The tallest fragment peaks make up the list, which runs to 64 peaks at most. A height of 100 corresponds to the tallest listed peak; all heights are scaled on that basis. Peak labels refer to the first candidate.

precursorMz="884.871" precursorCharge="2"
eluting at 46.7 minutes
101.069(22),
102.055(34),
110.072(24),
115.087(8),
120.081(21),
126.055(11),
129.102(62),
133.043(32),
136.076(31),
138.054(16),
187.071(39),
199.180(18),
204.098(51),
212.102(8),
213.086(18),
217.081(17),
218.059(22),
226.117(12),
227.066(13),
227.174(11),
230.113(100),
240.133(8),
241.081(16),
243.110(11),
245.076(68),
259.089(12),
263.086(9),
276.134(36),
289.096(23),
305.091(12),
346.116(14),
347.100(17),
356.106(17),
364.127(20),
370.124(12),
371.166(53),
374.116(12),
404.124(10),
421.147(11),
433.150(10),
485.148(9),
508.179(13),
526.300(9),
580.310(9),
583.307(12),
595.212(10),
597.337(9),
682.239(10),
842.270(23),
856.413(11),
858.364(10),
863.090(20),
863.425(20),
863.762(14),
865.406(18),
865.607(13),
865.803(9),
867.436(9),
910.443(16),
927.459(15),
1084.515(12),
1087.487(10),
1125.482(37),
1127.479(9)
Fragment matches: y2 at 204.098 | y3 at 364.127 | y4 at 421.147 | y5 at 508.179 | y6 at 595.212 | y7 at 682.239 | y8 at 842.270 | b2 at 227.174 | b5 at 526.300 | b6 at 597.337 | b9 at 927.459 | b10 at 1087.487 | y2-NH3 at 187.071 | y3-H2O at 346.116 | y3-NH3 at 347.100 | y4-NH3 at 404.124 | b6-NH3 at 580.310 | b9-NH3 at 910.443 | a2 at 199.180 | int SGC[Carbamidomethyl] at 305.091 | int GNQA at 371.166 | int SGC[Carbamidomethyl]Q at 433.150 | immonium Q at 101.069 | immonium C(cam) at 133.043
Best hit: LIGNQASGWC[Carbamidomethyl]SSSGC[Carbamidomethyl]QG
Confidence in the match: almost certain, 99%
PTMs: carbamidomethylation on C10 and carbamidomethylation on C15
Chemical formula: C70H109N23O27S2
Monoisotopic mass: 1767.7305 Da
Cleavages seen: 10 of 16
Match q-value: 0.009
Organism: Mus musculus
Measured neutral mass: 1767.727 Da
Residues the ladder does not order: G3-Q5, S7-W9, Q16-G17

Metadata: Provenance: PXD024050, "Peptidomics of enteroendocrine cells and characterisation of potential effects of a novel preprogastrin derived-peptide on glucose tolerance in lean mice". Sample from Mus musculus. FACS-sorted cells or tissue homogenised in 6 M guanidine HCl, 80% acetonitrile precipitation, HLB µElution SPE, reduction and alkylation; nano-flow LC-MS/MS on Q Exactive Plus, data-dependent acquisition, PEAKS identification. Prep note: protease digestion skipped.